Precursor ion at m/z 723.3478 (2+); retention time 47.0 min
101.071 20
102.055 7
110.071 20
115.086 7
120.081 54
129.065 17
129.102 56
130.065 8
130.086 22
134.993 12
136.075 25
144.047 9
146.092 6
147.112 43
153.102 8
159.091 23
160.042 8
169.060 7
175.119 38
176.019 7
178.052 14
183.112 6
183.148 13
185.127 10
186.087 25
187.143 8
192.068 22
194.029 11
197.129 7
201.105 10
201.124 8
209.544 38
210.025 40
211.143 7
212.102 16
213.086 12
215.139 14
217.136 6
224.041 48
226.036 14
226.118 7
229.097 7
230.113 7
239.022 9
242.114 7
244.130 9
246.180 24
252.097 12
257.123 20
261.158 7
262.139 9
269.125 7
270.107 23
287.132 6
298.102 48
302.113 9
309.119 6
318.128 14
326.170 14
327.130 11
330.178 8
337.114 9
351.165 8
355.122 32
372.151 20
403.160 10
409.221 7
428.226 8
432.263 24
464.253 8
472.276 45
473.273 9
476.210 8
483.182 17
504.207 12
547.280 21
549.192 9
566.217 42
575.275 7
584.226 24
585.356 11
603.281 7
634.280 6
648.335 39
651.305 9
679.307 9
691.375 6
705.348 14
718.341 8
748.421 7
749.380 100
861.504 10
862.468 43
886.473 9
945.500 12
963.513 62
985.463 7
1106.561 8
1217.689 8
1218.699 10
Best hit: [Gln->pyro-Glu]-QDAGQTLTTDWVK 0.99
PTMs: cyclisation to pyroglutamate on the N-terminus; Mass error: -1.6 ppm; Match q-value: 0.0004; Observed mass: 1444.681 Da
Ions assigned:
147.112	y1
246.180	y2
432.263	y3
547.280	y4
648.335	y5
749.380	y6
862.468	y7
963.513	y8
298.102	b3
355.122	b4
483.182	b5
584.226	b6
129.102	y1-H2O
130.086	y1-NH3
945.500	y8-H2O
337.114	b4-H2O
566.217	b6-H2O
679.307	b7-H2O
270.107	a3
327.130	a4
257.123	internal-AGQ
269.125	internal-GQT-H2O
287.132	internal-GQT
318.128	internal-TTD
372.151	internal-DAGQ
403.160	internal-TDW
504.207	internal-TTDW
101.071	immonium Q
159.091	immonium W

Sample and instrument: The digesting enzyme was trypsin. Analysis was carried out on Q Exactive HF.